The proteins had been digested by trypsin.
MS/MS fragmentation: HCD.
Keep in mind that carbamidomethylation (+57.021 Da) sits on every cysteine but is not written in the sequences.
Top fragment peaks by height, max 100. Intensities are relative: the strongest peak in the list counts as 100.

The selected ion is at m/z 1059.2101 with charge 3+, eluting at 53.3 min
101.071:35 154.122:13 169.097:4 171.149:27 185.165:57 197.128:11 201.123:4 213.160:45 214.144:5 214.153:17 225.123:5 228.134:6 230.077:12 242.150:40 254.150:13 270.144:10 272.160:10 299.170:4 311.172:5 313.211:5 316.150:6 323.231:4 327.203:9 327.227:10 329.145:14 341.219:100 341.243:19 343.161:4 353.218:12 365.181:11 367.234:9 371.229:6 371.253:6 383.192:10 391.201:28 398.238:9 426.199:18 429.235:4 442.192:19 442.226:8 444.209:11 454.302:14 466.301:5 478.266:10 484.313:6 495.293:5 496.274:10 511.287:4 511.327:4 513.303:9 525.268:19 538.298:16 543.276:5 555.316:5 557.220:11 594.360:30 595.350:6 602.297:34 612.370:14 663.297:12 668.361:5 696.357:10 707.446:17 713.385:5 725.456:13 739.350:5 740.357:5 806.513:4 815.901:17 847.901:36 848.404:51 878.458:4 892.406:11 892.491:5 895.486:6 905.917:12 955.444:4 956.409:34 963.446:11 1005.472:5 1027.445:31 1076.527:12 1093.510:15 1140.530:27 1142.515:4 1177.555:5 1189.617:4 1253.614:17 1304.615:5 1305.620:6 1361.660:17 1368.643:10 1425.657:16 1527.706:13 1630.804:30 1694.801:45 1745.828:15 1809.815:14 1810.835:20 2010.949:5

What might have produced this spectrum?
VIQLGTLVDNLTVDPATGDILAGCHPNPM[Oxidation]K
Certainty: 0.99

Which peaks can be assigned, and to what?
341.219 → b3
185.165 → a2
848.404 → y16(2+) 13C
1694.801 → y16
213.160 → b2
242.150 → internal IQ
847.901 → y16(2+)
101.071 → immonium Q
602.297 → y5
956.409 → y8
1027.445 → y9
594.360 → b6-H2O
1630.804 → y16-CH4SO
391.201 → y3
1140.530 → y10
442.192 → internal PATGD
707.446 → b7-H2O
815.901 → y16-CH4SO(2+)
1361.660 → y26(2+)
214.153 → internal IQ-CO
1253.614 → y11
538.298 → y5-CH4SO
1425.657 → y13
1745.828 → y17-CH4SO
1809.815 → y17
612.370 → b6
329.145 → internal VDN
454.302 → b4
725.456 → b7
254.150 → internal LGT-H2O
230.077 → internal DN
1076.527 → y10-CH4SO
963.446 → y9-CH4SO
444.209 → internal DNLT
892.406 → y8-CH4SO
383.192 → internal VDPA
272.160 → internal LGT
270.144 → internal PAT
1368.643 → y12
327.203 → y3-CH4SO
442.226 → internal LVDN
595.350 → b6-NH3
371.229 → internal GTLV
316.150 → internal TVD
228.134 → internal NL
1005.472 → y19(2+)
739.350 → y6
511.327 → b5
1189.617 → y11-CH4SO
806.513 → b8-H2O
429.235 → internal TLVD
201.123 → internal TV
343.161 → internal DNL
169.097 → internal PA
299.170 → internal QLG

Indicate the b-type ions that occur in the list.
b2, b3, b4, b5, b6 and b7.

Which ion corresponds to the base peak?
m/z 341.219 is due to b3, that is, the first 3 residues (VIQ), charge 1+.

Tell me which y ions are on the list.
y3, y5, y6, y8, y9, y10, y11, y12, y13, y16, y17, y19 and y26.

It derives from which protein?
Serum paraoxonase/lactonase 3 (Pon3, Q62087), residues 260 to 289.